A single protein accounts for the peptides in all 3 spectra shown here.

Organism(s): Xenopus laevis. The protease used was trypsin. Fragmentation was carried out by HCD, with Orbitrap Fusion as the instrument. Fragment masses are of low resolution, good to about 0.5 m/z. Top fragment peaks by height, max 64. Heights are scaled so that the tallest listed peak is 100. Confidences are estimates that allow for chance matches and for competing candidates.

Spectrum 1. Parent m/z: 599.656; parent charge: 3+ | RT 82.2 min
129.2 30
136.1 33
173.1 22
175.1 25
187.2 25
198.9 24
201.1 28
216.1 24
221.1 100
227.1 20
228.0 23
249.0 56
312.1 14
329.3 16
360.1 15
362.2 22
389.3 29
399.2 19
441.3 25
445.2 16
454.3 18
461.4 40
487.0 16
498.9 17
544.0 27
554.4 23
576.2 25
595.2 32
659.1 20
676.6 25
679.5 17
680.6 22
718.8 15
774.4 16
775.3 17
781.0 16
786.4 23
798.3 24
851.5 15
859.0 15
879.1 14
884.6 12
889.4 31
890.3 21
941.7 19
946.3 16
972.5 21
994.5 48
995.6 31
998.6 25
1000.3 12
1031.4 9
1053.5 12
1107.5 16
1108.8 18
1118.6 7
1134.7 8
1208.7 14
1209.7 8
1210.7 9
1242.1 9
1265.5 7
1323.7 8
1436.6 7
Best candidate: TFILNTISW(diox)LDTGKR
Assignment confidence: strong, 85%
Explained peaks: a2+ = 221.1; b2+ = 249.0; y8+ = 994.5; y4+ = 461.4; y8+ isotope = 995.6; y5+ = 576.2; y1+ = 175.1; y9++ = 554.4; b3+ = 362.2; y7++ = 454.3; y13++ = 775.3; y9+ = 1107.5; y12++ = 718.8; y3+ = 360.1; y10+ = 1208.7; y10+ isotope = 1209.7

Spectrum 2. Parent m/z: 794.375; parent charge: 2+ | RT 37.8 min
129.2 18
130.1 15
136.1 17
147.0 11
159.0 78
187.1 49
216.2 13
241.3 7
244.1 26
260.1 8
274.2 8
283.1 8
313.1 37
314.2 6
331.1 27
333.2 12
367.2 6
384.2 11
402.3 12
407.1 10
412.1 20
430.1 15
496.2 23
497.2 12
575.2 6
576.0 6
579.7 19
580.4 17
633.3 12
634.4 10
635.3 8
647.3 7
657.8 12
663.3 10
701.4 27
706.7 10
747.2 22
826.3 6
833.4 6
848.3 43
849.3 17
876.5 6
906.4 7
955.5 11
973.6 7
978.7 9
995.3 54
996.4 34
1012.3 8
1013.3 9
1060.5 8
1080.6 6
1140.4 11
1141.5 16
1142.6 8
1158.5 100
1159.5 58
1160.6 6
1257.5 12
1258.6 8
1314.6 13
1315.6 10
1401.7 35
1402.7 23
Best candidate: SVSGVYFTNHYGEK
Assignment confidence: very strong, 99%
Explained peaks: y9+ = 1158.5; a2+ = 159.0; y9+ isotope = 1159.5; y8+ = 995.3; b2+ = 187.1; y7+ = 848.3; b4-H2O+ = 313.1; y12+ = 1401.7; y8+ isotope = 996.4; b4+ = 331.1; y12++ = 701.4; y12+ isotope = 1402.7; y4+ = 496.2; y6+ = 747.2; b5-H2O+ = 412.1; y9++ = 579.7; Y immonium = 136.1; y7+ isotope = 849.3; y9-NH3+ = 1141.5; b5+ = 430.1; y11+ = 1314.6; y5+ = 633.3; y10+ = 1257.5; y11++ = 657.8; y3+ = 333.2; y1+ = 147.0; y9-H2O+ = 1140.4; y11+ isotope = 1315.6; y10+ isotope = 1258.6; b3+ = 274.2; y9-NH3+ isotope = 1142.6; b6-H2O+ = 575.2

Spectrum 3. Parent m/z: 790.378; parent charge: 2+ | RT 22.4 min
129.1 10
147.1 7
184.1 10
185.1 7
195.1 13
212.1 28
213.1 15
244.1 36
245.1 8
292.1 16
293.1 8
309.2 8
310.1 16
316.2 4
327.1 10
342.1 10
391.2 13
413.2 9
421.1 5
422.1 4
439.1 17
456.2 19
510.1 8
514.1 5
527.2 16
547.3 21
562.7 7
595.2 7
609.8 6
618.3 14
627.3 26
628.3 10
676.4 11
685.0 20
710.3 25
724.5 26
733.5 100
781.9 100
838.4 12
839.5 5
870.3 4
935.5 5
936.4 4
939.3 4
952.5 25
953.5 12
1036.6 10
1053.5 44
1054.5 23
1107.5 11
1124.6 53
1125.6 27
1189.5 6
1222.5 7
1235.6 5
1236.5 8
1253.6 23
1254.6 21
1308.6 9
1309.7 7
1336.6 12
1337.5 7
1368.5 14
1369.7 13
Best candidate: NPDEATNQYRFPK
Assignment confidence: very strong, 99%
Explained peaks: y12++ = 733.5; y9+ = 1124.6; y8+ = 1053.5; y2+ = 244.1; b2+ = 212.1; y9+ isotope = 1125.6; y12-H2O++ = 724.5; y10++ = 627.3; y7+ = 952.5; y5+ = 710.3; y8+ isotope = 1054.5; y10+ = 1253.6; y4+ = 547.3; y10+ isotope = 1254.6; y11++ = 685.0; b4+ = 456.2; b4-NH3+ = 439.1; b5+ = 527.2; b3-NH3+ = 310.1; y11+ = 1368.5; y10-H2O++ = 618.3; y11+ isotope = 1369.7; y3+ = 391.2; b2-NH3+ = 195.1; y7+ isotope = 953.5; y6+ = 838.4; b11+ = 1336.6; y9-NH3+ = 1107.5; a2+ = 184.1; y1-H2O+ = 129.1; b3+ = 327.1; a11+ = 1308.6; y10-NH3+ = 1236.5; b3-H2O+ = 309.2; b5-NH3+ = 510.1; y1+ = 147.1; y9++ = 562.7; b10++ = 595.2; b11+ isotope = 1337.5; b10+ = 1189.5; y10-H2O+ = 1235.6; y6+ isotope = 839.5; y7-NH3+ = 935.5; b8+ = 870.3

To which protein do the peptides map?
TRPM8 channel-associated factor homolog (LOC108711268, A0A1L8GZZ1).

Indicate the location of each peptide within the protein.
SVSGVYFTNHYGEK (175-188), TFILNTISWLDTGKR (279-293), NPDEATNQYRFPK (400-412).

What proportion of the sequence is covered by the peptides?
5% of the protein: 42 of 904 residues.